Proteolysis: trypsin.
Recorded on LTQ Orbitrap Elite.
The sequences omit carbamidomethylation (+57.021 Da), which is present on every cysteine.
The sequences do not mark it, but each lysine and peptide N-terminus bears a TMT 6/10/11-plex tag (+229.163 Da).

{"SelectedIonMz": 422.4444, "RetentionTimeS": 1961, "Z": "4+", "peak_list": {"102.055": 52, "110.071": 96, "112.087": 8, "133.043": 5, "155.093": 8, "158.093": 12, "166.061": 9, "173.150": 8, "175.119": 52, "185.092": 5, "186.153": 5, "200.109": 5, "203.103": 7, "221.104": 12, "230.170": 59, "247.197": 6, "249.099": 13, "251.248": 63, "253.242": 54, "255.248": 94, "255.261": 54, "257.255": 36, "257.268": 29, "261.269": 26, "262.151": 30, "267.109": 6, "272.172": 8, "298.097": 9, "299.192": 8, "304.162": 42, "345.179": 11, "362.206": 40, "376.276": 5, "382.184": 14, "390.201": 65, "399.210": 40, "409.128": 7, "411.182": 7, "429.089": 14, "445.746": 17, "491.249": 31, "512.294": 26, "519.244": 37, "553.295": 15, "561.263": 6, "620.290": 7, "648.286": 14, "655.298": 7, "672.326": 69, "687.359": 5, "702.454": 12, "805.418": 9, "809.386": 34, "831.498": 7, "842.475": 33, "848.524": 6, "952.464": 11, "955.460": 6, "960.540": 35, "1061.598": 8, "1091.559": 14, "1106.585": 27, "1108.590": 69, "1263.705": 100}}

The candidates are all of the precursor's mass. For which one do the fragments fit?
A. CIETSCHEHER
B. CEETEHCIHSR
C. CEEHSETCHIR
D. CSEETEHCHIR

B, which is CEETEHCIHSR. b and y ions matched in the spectrum: 3 for A, 10 for B, 4 for C and 2 for D.

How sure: very high
Peaks accounted for: y1 +R 175.119; y2 +S 262.151; y3 +H 399.210; y3(2+) 200.109; y4 +I 512.294; y5 +C 672.326; y6 +H 809.386; b1 +C 390.201; b2 +E 519.244; b3 +E 648.286; y1-17 158.093; y3-17 382.184; y5-17 655.298; a1 362.206; a2 491.249; a3 620.290; HCI internal 411.182; immonium E 102.055; immonium H 110.071; immonium R-17 112.087; immonium C(cam) 133.043; whole tag 230.170